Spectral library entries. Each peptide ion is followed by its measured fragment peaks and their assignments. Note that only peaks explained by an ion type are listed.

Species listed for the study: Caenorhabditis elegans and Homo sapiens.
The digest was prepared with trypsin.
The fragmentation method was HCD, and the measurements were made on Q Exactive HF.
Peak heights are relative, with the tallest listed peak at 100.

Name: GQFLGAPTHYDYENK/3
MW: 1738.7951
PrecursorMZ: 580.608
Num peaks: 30
120.081 64 imm. F
129.066 26 int(GA)
129.103 50 y1-H2O
130.086 24 y1-NH3
136.076 21 imm. Y
147.113 31 y1
158.093 8 a2
169.061 49 b2-NH3
171.113 19 int(LG)
186.088 100 b2
199.108 7 int(PT)
226.119 17 int(GAP)
242.150 6 int(LGA)
244.130 10 y2-NH3
261.157 41 y2
316.129 9 b3-NH3
318.183 19 int(FLG)
333.156 17 b3
372.189 7 y3-H2O
484.708 12 y7++
535.238 6 y8++
553.261 12 y4
583.760 24 y9++
647.790 6 y11++
648.297 8 y11++ 13C
668.292 8 y5
831.351 14 y6
968.412 11 y7
1166.513 15 y9
1294.566 7 y11
How sure: almost certain, 99%